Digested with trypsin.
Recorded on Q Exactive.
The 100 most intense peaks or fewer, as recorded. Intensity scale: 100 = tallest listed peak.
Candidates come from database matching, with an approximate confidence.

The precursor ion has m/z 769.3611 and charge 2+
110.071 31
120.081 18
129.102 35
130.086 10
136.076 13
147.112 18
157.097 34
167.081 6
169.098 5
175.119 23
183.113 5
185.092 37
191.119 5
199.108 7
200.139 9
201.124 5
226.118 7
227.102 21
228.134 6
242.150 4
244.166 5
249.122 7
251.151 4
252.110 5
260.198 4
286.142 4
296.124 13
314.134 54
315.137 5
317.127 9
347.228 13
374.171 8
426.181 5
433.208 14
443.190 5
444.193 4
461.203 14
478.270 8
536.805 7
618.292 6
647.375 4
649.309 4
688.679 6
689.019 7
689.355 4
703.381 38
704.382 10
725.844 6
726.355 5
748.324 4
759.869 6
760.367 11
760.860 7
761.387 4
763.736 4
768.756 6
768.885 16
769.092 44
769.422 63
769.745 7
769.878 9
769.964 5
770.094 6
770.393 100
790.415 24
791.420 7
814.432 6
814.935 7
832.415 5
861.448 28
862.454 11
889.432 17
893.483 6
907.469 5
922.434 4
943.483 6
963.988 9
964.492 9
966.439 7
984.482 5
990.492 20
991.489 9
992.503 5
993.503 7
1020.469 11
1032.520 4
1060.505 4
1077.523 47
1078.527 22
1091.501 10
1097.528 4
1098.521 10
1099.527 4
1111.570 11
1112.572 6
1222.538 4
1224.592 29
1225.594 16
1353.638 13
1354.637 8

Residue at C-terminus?
Lysine, i.e. K.

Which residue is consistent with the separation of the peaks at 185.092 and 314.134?
The interval measures 129.042 and matches glutamate (E), residue mass 129.043.

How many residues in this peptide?
14 residues long.

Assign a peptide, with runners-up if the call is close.
SPEFSEASPQMSLK (0.99)

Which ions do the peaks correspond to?
imm F: 120.081
y1-H2O+: 129.102
y1-NH3+: 130.086
y1+: 147.112
a2+: 157.097
b2-H2O+: 167.081
SL-H2O internal: 183.113
b2+: 185.092
PE-CO internal: 199.108
SL internal: 201.124
PQ internal: 226.118
PE internal: 227.102
y2+: 260.198
a3+: 286.142
b3-H2O+: 296.124
b3+: 314.134
b3+ 13C: 315.137
y3+: 347.228
PEF internal: 374.171
a4+: 433.208
b4-H2O+: 443.190
SPQM internal: 444.193
b4+: 461.203
y4+: 478.270
y6+: 703.381
y6+ 13C: 704.382
y13++: 725.844
parent-H2O++: 760.367
y7+: 790.415
y7+ 13C: 791.420
y8+: 861.448
y8+ 13C: 862.454
y9+: 990.492
y9+ 13C: 991.489
y10-NH3+: 1060.505
y10+: 1077.523
y10+ 13C: 1078.527
y11+: 1224.592
y11+ 13C: 1225.594
y12+: 1353.638
y12+ 13C: 1354.637